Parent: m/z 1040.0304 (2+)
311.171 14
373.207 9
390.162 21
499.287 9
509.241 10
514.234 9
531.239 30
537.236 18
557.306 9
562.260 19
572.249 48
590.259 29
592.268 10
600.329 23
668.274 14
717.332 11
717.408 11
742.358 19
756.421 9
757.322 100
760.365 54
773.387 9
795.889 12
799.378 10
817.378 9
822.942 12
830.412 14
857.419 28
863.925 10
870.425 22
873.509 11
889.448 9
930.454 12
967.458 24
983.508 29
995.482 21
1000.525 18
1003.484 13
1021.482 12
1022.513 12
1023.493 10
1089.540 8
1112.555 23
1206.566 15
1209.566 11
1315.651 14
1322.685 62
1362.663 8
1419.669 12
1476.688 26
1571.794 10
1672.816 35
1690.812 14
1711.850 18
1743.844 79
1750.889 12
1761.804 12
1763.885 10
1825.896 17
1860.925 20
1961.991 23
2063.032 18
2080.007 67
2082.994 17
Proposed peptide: GSMGTGVGLGGFGGAGVGGITAVTV
Confidence: fairly confident
Modifications: none | Mass error: -0.2 ppm | Share of listed intensity explained: 36% | Bond coverage: 11 of 24 | From protein: Keratin, type II cytoskeletal 8 (Krt8, P11679) | Residues whose order the peaks leave open: G1-V7, G8-L9, G11-F12, G13-A15, G16-V17, I20-T21, A22-V23
Annotation:
373.21: TAVT internal
572.25: b7-H2O
590.26: b7
717.41: y8
742.36: b9-H2O
760.37: b9
799.38: b10-H2O
817.38: b10
873.51: y10
1003.48: b12-H2O
1021.48: b12
1206.57: b15
1362.66: b17
1419.67: b18
1476.69: b19
1571.79: b20-H2O
1672.82: b21-H2O
1690.81: b21
1743.84: b22-H2O
1860.93: b23
1961.99: b24

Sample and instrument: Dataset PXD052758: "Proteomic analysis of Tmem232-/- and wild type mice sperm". The analysed material came from Mus musculus. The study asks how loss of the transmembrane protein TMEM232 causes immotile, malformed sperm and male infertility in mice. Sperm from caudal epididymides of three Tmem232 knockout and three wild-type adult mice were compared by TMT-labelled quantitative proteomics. Conditions of this sample: material: sperm from caudal epididymis; time: 8 weeks old; multiplexed genotypes: Tmem232 knockout and wild type. Enzyme: trypsin. Mass spectrometer: timsTOF Pro. The peak lists were processed by MaxQuant, which moves fragments of known charge to their 1+ m/z.